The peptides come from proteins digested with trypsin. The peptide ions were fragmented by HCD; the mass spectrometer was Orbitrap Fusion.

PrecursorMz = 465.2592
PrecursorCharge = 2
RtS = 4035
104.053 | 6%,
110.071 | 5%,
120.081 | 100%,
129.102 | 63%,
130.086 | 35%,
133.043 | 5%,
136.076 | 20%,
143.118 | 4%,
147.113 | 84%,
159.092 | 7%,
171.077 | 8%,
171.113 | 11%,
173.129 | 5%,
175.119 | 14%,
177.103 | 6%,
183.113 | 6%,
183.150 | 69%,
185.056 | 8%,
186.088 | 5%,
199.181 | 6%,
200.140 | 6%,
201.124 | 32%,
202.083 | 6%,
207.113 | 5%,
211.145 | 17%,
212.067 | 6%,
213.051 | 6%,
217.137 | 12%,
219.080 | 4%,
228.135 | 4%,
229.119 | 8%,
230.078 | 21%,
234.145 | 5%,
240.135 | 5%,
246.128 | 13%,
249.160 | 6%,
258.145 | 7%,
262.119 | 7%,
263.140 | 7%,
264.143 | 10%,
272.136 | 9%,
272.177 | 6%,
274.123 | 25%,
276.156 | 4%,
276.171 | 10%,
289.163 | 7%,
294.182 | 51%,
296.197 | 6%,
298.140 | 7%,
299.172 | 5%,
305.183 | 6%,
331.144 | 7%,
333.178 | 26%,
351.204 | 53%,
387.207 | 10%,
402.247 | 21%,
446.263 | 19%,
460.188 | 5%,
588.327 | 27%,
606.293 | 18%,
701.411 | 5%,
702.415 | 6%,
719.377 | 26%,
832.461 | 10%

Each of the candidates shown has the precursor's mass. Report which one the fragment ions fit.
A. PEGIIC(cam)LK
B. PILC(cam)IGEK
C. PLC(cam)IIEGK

B
b and y ions matched in the spectrum: 2 for A, 8 for B and 6 for C.

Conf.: 0.99
Peak labels:
y1	147.113
a2	183.150
y1-H2O	129.102
y1-NH3	130.086
y3	333.178
y6	719.377
y4	446.263
y5	606.293
b2	211.145
ILC(cam) internal	387.207
y7	832.461
y2-H2O	258.145
C(cam)IG internal	331.144
immonium C(cam)	133.043
C(cam)IGE internal	460.188
y2	276.156